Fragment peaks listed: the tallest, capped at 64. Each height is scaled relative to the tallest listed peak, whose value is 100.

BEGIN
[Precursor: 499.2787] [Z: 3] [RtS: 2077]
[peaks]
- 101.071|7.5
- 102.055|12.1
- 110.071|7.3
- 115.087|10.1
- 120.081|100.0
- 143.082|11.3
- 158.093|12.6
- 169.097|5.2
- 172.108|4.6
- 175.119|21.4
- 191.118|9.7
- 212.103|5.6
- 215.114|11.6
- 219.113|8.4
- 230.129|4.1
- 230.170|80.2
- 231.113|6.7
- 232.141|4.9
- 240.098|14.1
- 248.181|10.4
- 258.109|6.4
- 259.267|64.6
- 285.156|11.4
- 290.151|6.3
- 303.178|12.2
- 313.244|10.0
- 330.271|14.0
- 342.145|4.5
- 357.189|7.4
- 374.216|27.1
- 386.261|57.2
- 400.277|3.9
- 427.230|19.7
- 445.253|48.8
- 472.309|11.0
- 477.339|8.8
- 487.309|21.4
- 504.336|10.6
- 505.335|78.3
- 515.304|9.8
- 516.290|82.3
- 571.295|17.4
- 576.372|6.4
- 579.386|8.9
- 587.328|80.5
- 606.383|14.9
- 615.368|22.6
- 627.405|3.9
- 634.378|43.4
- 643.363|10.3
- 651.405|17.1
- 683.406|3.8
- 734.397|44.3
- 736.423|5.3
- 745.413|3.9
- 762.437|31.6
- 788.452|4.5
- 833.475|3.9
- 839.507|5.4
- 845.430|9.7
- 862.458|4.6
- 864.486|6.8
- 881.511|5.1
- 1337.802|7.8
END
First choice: FK[TMT6plex]EQFAAAAAGR (prob. 0.99)
Modifications: a TMT 6/10/11-plex tag on K2
Molecular formula: C65[13C]4H107N18[15N]O18
Mass error: -0.2 ppm
Explained intensity: 71%
Cleavages seen: 10 of 11
Protein's organism: Bacillus subtilis
Order not shown by the fragments: F1-K2
Labelled peaks:
m/z 101.07: Q immonium
m/z 102.06: E immonium
m/z 115.09: internal AA-CO
m/z 120.08: F immonium
m/z 143.08: internal AA
m/z 158.09: y(1)-NH3
m/z 175.12: y(1)
m/z 191.12: internal FA-CO
m/z 215.11: y(2)-NH3
m/z 219.11: internal FA
m/z 230.17: cleaved tag
m/z 232.14: y(2)
m/z 240.10: internal EQ-H2O
m/z 258.11: internal EQ
m/z 285.16: internal AAAA
m/z 290.15: internal FAA
m/z 303.18: y(3)
m/z 357.19: y(4)-NH3
m/z 374.22: y(4)
m/z 445.25: y(5)
m/z 477.34: a(2)
m/z 487.31: internal K[TMT6plex]E
m/z 505.34: b(2)
m/z 516.29: y(6)
m/z 587.33: y(7)
m/z 606.38: a(3)
m/z 615.37: internal K[TMT6plex]EQ
m/z 634.38: b(3)
m/z 734.40: y(8)
m/z 745.41: b(4)-NH3
m/z 762.44: b(4)
m/z 845.43: y(9)-NH3
m/z 862.46: y(9)

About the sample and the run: The sample under study is from Bacillus subtilis PY79. Sample conditions: strain: PY79; material: mature spores; extract: high pH reversed-phase peptide fraction; fraction: 6. The digestion used trypsin. Tandem mass spectra were obtained on Orbitrap Fusion.